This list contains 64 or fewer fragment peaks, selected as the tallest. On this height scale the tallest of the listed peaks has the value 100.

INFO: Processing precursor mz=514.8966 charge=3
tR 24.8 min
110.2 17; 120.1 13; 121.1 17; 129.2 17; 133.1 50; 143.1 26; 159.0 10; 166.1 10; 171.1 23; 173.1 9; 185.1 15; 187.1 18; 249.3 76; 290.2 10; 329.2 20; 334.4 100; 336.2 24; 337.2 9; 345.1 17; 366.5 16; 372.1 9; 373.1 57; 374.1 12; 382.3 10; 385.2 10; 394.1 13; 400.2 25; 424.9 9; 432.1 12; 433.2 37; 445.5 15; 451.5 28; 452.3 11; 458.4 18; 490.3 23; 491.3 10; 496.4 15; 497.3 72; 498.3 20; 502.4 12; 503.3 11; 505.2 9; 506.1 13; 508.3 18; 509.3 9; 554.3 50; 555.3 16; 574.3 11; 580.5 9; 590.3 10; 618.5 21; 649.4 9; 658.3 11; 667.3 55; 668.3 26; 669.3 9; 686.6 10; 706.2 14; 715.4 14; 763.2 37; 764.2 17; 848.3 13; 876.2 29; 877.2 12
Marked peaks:
m/z 120.1: immonium F
m/z 185.1: b2
m/z 334.4: y5^2
m/z 373.1: b4
m/z 374.1: b4 M+1
m/z 382.3: b8^2
m/z 667.3: y5
m/z 668.3: y5 M+1
m/z 706.2: b7
m/z 715.4: y13^2
m/z 763.2: b8
m/z 764.2: b8 M+1
m/z 876.2: b9
m/z 877.2: b9 M+1
Peptide: [Acetyl]-AASTDM[Oxidation]AGLEESFR
Posterior probability: 75%

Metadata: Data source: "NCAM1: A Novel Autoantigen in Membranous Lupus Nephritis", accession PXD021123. In terms of species, the sample is from Homo sapiens. Conditions of this sample: material: frozen kidney biopsy tissue; extract: IgG co-immunoprecipitation (protein G beads). Cleaved with trypsin. The data come from Orbitrap Fusion Lumos. Fragment masses are of low resolution, good to about 0.5 m/z.